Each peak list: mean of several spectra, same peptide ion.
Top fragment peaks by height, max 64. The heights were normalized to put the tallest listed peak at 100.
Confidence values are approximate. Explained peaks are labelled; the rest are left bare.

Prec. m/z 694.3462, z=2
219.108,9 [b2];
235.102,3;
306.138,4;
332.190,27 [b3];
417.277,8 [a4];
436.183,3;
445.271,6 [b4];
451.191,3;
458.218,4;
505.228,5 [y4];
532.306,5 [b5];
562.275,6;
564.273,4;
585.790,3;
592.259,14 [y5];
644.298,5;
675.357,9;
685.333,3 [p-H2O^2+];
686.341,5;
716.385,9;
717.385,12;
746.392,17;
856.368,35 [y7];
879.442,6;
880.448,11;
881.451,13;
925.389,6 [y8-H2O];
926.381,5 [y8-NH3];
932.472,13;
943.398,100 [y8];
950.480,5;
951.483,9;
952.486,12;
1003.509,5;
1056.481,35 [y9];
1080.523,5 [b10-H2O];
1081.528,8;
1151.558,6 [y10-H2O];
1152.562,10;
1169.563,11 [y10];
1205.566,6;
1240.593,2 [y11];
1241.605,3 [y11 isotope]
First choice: FALISYTSQSDR, 99%
Modifications: none
Monoisotopic mass: 1386.6779 Da
Share of listed intensity explained: 60%
Bond coverage: 7 of 11
Stretches of unproven order: Y6-T7, Q9-R12

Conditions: The sample material stems from Zea mays. Peptide fragmentation: CID.